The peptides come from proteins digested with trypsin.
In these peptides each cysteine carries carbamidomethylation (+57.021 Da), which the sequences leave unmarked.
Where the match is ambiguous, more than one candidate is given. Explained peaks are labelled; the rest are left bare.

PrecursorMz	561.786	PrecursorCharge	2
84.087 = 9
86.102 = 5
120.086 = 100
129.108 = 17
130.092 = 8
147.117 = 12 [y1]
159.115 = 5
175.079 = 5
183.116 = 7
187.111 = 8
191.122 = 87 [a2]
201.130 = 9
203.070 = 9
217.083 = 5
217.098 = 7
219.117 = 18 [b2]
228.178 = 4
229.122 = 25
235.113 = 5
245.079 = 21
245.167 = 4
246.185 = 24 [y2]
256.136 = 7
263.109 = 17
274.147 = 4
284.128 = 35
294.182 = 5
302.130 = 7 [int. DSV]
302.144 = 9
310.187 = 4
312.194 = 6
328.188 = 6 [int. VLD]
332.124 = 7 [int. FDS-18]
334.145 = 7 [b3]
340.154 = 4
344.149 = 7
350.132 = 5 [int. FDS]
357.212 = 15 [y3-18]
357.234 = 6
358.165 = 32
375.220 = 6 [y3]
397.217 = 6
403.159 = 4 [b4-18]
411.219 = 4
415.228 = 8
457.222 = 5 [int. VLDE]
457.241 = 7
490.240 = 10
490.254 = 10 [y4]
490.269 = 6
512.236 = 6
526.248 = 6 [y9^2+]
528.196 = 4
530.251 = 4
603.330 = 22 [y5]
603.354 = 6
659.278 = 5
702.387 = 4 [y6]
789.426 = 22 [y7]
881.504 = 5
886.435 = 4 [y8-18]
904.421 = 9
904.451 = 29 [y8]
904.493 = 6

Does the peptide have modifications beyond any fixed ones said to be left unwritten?
Negative.

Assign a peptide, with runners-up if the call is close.
AFDSVLDEVK
Certainty: very strong